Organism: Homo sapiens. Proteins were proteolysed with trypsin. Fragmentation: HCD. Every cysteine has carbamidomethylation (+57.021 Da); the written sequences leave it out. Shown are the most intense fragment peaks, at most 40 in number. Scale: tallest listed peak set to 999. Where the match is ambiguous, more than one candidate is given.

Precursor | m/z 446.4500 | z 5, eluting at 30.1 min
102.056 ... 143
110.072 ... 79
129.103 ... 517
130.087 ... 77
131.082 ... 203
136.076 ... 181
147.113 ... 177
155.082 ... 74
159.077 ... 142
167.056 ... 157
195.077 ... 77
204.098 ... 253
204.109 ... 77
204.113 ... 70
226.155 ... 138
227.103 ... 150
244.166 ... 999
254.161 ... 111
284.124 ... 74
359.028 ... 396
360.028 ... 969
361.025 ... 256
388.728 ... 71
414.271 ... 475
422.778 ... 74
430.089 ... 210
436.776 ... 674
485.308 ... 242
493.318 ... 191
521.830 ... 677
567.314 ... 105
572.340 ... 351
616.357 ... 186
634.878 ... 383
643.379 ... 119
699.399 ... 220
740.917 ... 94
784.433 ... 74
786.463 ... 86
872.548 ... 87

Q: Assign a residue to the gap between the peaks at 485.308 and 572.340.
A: The separation is 87.032, consistent with serine (S) at residue mass 87.032.

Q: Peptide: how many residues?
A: Residues: 22.

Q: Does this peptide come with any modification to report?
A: No, none.

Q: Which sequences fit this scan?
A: {"KKPRPPPALGPEETSASAGLPK": "90%"}

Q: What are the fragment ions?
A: 147.113 y1, 244.166 y2, 414.271 y4, 485.308 y5, 572.340 y6, 643.379 y7, 129.103 b2^2, 872.548 b8, 436.776 b8^2, 493.318 b9^2, 521.830 b10^2, 634.878 b12^2, 699.399 b13^2, 130.087 y1-NH3, 226.155 y2-H2O, 740.917 b14-H2O^2, 784.433 b15-H2O^2, 131.082 int. SA-CO, 155.082 int. GP, 159.077 int. SA, 227.103 int. PE, 254.161 int. PR, 284.124 int. GPE, 616.357 int. PRPPPA, 102.056 immonium E

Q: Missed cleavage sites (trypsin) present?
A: The sequence shows 1: after K1.

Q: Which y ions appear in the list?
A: y1, y2, y4, y5, y6 and y7.